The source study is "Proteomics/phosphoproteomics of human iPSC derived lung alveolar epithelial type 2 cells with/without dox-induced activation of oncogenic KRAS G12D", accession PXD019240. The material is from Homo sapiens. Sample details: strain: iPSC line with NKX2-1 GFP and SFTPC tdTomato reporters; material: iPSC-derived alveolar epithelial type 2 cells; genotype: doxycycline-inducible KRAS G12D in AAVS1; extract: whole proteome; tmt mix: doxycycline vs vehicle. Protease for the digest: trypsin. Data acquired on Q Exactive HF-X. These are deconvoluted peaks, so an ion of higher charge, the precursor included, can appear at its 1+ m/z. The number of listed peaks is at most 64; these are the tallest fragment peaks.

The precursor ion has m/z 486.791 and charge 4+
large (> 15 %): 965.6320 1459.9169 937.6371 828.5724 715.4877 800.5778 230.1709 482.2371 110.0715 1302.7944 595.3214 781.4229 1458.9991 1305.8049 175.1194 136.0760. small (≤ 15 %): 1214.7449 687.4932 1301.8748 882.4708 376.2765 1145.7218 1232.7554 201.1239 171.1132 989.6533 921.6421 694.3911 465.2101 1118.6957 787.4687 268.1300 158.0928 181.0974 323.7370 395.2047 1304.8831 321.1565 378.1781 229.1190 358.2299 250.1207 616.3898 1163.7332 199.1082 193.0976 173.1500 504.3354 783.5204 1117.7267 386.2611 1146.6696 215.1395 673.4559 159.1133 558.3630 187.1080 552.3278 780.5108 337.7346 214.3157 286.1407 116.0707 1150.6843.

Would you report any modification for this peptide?
Yes. The peptide carries the following: a TMT 6/10/11-plex tag on the N-terminus and a TMT 6/10/11-plex tag on K2.

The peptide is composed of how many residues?
The peptide has 13 residues.

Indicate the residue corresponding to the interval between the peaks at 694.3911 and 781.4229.
Subtraction gives 87.0318, which matches the residue mass of serine (S) (87.0320).

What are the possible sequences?
(tmt)-QK(tmt)IHPTSVISGYR (99%)

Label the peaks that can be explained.
175.1194  y1
395.2047  y3
482.2371  y4
595.3214  y5
694.3911  y6
781.4229  y7
882.4708  y8
358.2299  b1
715.4877  b2
828.5724  b3
965.6320  b4
1163.7332  b6
158.0928  y1-NH3
321.1565  y2-NH3
378.1781  y3-NH3
465.2101  y4-NH3
1145.7218  b6-H2O
1232.7554  b7-H2O
687.4932  a2
800.5778  a3
937.6371  a4
159.1133  int. SV-CO
171.1132  int. PT-CO
181.0974  int. PT-H2O
187.1080  int. SV
199.1082  int. PT
201.1239  int. IS
268.1300  int. PTS-H2O
286.1407  int. PTS
110.0715  imm. H
136.0760  imm. Y
230.1709  whole tag

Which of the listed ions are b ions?
b1, b2, b3, b4 and b6.

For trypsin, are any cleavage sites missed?
The enzyme failed to cut after K2, giving a count of 1.

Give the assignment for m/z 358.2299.
m/z 358.2299, ion b1, the first residue (Q), charge 1+.

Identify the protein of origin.
T-complex protein 1 subunit alpha (TCP1, P17987), residues 110 to 122.